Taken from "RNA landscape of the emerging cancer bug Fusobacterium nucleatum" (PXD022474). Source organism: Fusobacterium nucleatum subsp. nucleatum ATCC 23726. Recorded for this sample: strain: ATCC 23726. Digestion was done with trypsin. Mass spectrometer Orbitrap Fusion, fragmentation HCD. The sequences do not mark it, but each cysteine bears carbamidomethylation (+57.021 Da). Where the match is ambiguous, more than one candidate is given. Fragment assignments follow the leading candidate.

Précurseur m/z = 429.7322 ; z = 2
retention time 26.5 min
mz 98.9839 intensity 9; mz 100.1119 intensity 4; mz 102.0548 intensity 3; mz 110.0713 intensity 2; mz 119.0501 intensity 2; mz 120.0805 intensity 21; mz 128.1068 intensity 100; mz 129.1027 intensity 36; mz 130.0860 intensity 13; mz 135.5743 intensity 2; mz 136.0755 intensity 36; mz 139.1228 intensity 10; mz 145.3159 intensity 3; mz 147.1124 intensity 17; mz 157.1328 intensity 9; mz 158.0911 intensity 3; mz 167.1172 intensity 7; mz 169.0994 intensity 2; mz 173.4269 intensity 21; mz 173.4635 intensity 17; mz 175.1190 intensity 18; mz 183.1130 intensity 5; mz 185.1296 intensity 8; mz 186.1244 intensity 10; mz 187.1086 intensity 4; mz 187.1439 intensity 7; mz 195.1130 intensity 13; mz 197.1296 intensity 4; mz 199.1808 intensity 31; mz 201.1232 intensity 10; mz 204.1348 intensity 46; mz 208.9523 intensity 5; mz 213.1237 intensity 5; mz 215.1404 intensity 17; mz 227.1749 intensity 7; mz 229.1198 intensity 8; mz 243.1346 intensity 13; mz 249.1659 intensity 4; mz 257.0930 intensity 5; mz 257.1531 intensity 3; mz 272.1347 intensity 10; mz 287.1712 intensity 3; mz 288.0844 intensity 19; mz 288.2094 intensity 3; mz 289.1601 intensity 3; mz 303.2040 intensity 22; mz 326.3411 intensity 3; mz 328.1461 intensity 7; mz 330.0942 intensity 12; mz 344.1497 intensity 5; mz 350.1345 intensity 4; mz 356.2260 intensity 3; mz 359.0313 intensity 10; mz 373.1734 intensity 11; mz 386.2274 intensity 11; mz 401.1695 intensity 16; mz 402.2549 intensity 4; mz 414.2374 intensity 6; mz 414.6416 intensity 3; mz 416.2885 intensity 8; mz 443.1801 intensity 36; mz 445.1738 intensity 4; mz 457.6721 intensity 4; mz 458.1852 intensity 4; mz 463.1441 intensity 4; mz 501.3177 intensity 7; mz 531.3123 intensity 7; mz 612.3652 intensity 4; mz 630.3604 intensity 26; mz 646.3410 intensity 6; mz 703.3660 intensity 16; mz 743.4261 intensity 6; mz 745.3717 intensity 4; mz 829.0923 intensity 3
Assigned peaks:
y1 +K 147.1124
y2 +G 204.1348
y3 +V 303.2040
y4 +L 416.2885
y5 +D 531.3123
y6 +D 646.3410
y7 +G 703.3660
b2 +[+42.0106]-IG 213.1237
b3 +D 328.1461
b4 +D 443.1801
y1-H2O 129.1027
y1-NH3 130.0860
y2-H2O 186.1244
y2-NH3 187.1086
y5-H2O^2 257.1531
b2-H2O 195.1130
a1 128.1068
a2 185.1296
internal GDD 288.0844
internal GDDL 401.1695
Peptide matches: {"[+42.0106]-IGDDLVGK": "good"}
PTMs: acetylation on the N-terminus; Formula: C37H63N9O14; Monoisotopic mass: 857.4494 Da; Mass error: +0.5 ppm; Bond coverage: 7 of 7; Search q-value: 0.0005; From protein: L-erythro-3,5-diaminohexanoate dehydrogenase (kdd, Q8RHX3); Location: 97-104; Organism: Fusobacterium nucleatum; Observed mass: 857.450 Da